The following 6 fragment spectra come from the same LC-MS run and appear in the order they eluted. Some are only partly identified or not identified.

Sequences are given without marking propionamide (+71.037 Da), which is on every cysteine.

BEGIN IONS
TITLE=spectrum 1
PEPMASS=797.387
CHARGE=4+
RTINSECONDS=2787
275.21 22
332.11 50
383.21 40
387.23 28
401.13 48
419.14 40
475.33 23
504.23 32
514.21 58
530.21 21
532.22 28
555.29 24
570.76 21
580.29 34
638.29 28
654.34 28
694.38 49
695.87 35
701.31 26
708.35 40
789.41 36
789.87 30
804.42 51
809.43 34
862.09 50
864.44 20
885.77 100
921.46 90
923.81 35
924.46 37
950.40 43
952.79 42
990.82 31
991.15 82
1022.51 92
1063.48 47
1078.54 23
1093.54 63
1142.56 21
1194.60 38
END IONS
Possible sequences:
1. SEDSIAGSGVEHSTPDTEPGKEESWVSIKK - 90%
Ion assignments: {"275.21": "y2", "332.11": "b3", "401.13": "b4-18", "419.14": "b4", "475.33": "y4", "504.23": "a5", "514.21": "b5-18", "532.22": "b5", "694.38": "y12(2+)", "809.43": "y14(2+)", "862.09": "y24(3+)", "885.77": "y25(3+)", "990.82": "y28(3+)", "991.15": "y28(3+) isotope", "1142.56": "y20(2+)"}

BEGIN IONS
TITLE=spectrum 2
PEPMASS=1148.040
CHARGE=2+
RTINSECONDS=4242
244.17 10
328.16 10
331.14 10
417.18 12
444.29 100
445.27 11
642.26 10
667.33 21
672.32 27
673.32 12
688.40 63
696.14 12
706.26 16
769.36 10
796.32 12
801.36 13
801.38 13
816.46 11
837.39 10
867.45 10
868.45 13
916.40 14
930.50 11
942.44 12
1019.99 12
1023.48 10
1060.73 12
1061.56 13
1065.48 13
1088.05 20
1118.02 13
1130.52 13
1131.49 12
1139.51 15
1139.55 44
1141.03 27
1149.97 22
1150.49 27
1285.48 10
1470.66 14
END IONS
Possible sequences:
1. ESVVQEENSFSENQPFPSLK - 90%
Ion assignments: {"444.29": "y4", "672.32": "b6", "688.40": "y6", "801.36": "b7", "816.46": "y7", "930.50": "y8", "1131.49": "b10-18", "1139.51": "precursor-17(2+)"}

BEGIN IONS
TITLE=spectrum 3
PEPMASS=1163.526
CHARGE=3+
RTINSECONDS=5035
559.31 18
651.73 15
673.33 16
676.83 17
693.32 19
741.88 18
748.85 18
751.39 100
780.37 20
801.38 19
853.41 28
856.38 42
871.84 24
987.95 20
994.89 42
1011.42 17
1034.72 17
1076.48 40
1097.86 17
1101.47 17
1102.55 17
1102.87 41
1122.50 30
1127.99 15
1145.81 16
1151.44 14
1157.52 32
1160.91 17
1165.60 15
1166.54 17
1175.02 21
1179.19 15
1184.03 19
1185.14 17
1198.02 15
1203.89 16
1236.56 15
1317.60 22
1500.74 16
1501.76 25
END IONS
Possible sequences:
1. FCAGGSYVGEDCPQWM[+15.9949]VPITISTSEDPNQAK - 60%
Ion assignments: {"741.88": "y14-18(2+)", "801.38": "y7", "856.38": "b8", "1076.48": "y10", "1157.52": "precursor-18(3+)", "1166.54": "y20(2+)", "1500.74": "y14"}

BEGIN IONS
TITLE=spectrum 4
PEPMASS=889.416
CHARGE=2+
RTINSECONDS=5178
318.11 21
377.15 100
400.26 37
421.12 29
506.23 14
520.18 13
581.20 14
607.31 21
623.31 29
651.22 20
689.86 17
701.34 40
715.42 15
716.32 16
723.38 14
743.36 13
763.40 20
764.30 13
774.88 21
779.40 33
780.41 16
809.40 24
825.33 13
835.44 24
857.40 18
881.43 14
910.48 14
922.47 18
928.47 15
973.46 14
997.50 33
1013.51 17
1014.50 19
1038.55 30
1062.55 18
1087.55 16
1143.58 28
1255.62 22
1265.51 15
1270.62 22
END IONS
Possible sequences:
1. NDFM[+15.9949]GSLSFGVSELMK - 85%
Ion assignments: {"377.15": "b3", "581.20": "b5", "607.31": "y5", "651.22": "b6-17", "701.34": "y13(2+)", "763.40": "y7", "764.30": "b7-17", "774.88": "y14(2+)", "910.48": "y8", "997.50": "y9"}

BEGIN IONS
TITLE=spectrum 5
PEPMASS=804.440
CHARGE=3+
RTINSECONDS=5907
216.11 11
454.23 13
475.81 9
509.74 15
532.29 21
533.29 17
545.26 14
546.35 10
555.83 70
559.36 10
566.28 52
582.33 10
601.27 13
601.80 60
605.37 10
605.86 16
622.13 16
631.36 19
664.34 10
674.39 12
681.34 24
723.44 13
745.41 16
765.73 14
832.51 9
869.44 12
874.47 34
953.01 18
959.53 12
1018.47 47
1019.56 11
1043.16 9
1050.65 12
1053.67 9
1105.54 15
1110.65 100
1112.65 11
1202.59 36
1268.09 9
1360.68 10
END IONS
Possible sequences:
1. STDGSKDVVEIAVPENLVGAILGK - 60%
Ion assignments: {"454.23": "internal PENL", "509.74": "b10(2+)", "555.83": "y11(2+)", "566.28": "b11(2+)", "601.80": "b12(2+)", "605.37": "y12(2+)", "869.44": "b17-17(2+)", "1018.47": "b10", "1110.65": "y11", "1202.59": "b12"}

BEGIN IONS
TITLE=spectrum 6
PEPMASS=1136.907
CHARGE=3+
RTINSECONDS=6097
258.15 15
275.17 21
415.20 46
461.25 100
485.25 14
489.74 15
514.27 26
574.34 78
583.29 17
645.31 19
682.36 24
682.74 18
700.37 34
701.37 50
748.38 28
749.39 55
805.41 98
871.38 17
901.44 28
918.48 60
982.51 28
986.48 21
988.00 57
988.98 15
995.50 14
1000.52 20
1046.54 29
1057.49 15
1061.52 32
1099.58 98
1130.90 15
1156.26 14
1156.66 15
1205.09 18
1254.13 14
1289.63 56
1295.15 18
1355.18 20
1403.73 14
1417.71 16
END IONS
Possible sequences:
1. IWDVSVNSVVSTFPMGSTVLDQQLGCLWQK - 99%
Ion assignments: {"258.15": "y2-17", "275.17": "y2", "415.20": "b3", "461.25": "y3", "514.27": "b4", "574.34": "y4", "583.29": "b5-18", "645.31": "y10(2+)", "682.36": "b6-18", "700.37": "b6", "748.38": "y5", "805.41": "y6", "901.44": "b8", "918.48": "y7", "982.51": "b9-18", "988.00": "y17(2+)", "1000.52": "b9", "1046.54": "y8", "1061.52": "y18(2+)", "1099.58": "b10", "1130.90": "precursor-18(3+)", "1205.09": "y21(2+)", "1289.63": "y10", "1355.18": "y24(2+)", "1417.71": "b13-17"}

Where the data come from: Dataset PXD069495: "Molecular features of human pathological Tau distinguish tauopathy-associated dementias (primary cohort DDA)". Taxonomy: Homo sapiens. Sample details: material: cerebral cortex; clinical group: Alzheimer disease; extract: sarkosyl-insoluble fraction. The proteins had been digested by trypsin. Instrument of acquisition: timsTOF Pro.